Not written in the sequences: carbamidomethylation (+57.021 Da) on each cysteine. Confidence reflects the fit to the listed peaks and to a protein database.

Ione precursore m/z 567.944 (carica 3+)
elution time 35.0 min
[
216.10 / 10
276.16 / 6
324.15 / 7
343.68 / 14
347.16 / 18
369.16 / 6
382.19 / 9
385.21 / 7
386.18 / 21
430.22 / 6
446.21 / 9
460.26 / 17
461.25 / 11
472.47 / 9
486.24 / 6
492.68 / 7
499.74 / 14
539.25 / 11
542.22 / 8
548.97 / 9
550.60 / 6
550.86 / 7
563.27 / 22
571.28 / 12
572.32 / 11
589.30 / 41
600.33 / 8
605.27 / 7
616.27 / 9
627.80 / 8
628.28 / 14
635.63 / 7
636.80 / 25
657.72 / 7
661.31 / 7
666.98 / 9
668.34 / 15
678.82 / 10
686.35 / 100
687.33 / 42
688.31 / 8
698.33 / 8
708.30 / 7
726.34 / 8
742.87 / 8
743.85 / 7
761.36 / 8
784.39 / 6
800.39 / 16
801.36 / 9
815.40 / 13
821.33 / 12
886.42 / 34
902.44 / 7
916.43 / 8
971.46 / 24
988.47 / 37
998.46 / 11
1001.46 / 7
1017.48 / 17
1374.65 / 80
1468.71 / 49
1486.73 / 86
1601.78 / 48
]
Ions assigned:
460.26 → y4
589.30 → y5
686.35 → y6
343.68 → y6^2+
800.39 → y7
988.47 → y9
563.27 → y10^2+
636.80 → y11^2+
687.33 → y12^2+
1486.73 → y13
216.10 → b2
902.44 → b8
571.28 → y5-H2O
668.34 → y6-H2O
971.46 → y9-NH3
627.80 → y11-H2O^2+
678.82 → y12-NH3^2+
1468.71 → y13-H2O
499.74 → b9-H2O^2+
386.18 → int(TFH)
Match: TNITFHTSNPEIDGR
Posterior probability: 99%
Modifications: none; Molecular formula: C72H112N22O26; Theoretical neutral mass: 1700.8118 Da

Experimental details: The sample comes from Adineta vaga. Experimental condition: material: whole animal soluble protein extract. Digested with trypsin. The mass spectrometer was timsTOF Pro.